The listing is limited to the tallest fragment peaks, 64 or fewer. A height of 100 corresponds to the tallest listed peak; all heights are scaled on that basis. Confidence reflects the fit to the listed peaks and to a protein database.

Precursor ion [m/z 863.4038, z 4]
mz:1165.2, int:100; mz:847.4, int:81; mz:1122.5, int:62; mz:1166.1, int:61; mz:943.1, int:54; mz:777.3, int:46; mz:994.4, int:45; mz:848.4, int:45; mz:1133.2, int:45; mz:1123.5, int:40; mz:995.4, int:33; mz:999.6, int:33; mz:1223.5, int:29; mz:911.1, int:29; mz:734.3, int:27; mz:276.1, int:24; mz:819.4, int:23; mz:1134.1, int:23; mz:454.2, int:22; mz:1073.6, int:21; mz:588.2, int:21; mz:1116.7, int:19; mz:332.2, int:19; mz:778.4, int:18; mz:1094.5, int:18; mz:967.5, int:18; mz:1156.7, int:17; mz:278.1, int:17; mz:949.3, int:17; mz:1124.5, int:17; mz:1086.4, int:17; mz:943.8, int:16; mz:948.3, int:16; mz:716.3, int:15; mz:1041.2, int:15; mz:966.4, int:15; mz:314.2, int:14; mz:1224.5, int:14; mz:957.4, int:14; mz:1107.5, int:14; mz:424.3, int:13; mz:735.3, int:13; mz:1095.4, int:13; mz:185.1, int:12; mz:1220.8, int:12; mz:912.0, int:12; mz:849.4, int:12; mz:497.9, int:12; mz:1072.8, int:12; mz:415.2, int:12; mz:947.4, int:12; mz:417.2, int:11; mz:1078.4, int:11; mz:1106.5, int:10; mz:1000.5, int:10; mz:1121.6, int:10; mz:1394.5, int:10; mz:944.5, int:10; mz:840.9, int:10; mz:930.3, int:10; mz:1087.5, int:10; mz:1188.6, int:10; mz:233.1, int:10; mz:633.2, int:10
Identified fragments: 276.1 = a_2, 278.1 = y_2, 424.3 = b_7^2+, 497.9 = b_8^2+, 633.2 = b_5, 716.3 = b_6-H2O, 734.3 = b_6, 735.3 = b_6 isotope, 777.3 = y_21^3+, 840.9 = y_15^2+, 847.4 = b_7, 848.4 = b_7 isotope, 943.1 = y_17^2+, 957.4 = y_8, 966.4 = a_8, 994.4 = b_8, 995.4 = b_8 isotope, 999.6 = y_18^2+, 1086.4 = y_9, 1087.5 = y_9 isotope, 1094.5 = a_9, 1107.5 = y_20-H2O^2+, 1116.7 = y_20^2+, 1122.5 = b_9, 1123.5 = b_9 isotope, 1165.2 = y_21^2+, 1223.5 = y_10, 1224.5 = y_10 isotope
What it could be:
1) FRCPETLFQPSFIGM[Oxidation]ESAGIHETTYNSIMK: 85%
Molecular formula: C153H232N38O47S3
Calculated mass: 3449.6094 Da
Neutral mass: 3449.586 Da
Residues whose order the peaks leave open: F1-E5, S11-F12, G14-M15, E16-I20, T23-I28, M29-K30

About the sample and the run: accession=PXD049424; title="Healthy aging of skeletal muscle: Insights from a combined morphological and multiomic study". The sample was sourced from Homo sapiens. Sample details: material: skeletal muscle biopsy; clinical group: healthy (no neuromuscular disorder); extract: whole tissue protein lysate, tryptic digest. Cleavage enzyme: trypsin. Spectra were acquired by HCD fragmentation; the instrument was Orbitrap Fusion Lumos. Fragments were measured at unit resolution, so match them within 0.5 m/z.